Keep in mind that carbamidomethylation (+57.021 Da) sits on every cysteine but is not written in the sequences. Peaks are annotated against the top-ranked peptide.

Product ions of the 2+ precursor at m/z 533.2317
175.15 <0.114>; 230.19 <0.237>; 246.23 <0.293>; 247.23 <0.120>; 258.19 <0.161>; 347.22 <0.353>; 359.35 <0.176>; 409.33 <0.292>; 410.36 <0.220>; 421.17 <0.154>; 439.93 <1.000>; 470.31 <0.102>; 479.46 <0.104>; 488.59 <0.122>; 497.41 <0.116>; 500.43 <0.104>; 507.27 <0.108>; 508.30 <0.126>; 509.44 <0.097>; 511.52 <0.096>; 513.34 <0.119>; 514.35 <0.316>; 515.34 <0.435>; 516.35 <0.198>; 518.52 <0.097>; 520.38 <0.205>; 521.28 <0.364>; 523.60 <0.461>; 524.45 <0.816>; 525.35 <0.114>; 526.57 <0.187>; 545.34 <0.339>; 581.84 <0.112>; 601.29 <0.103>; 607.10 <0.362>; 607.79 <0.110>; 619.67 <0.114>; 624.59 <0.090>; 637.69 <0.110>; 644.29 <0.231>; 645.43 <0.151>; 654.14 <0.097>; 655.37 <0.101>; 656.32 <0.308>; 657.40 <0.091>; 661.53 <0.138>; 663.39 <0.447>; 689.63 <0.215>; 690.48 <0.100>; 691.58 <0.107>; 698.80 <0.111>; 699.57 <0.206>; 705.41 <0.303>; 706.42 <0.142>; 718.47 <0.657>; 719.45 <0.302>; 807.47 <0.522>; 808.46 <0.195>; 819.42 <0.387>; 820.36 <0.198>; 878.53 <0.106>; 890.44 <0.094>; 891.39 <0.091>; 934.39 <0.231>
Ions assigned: 175.15 y1, 246.23 y2, 359.35 y3, 545.34 y4, 705.41 y5, 819.42 y6, 934.39 y7, 521.28 b4, 524.45 precursor-H2O²⁺, 706.42 y5 iso1
Best hit: MDNCWLAR, probability 99%
Elemental formula: C44H68N14O13S2
Intensity explained: 22%
Cleavages seen: 7 of 7
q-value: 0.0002
Precursor neutral mass: 1064.449 Da
Order not fixed by the main ion series: none

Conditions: Sample species: Magallana gigas. Recorded for this sample: material: gill mitochondria; extract: phosphoprotein-enriched mitochondrial proteins. Proteins were cut into peptides with trypsin. Expect fragment mass errors of up to 0.5 m/z.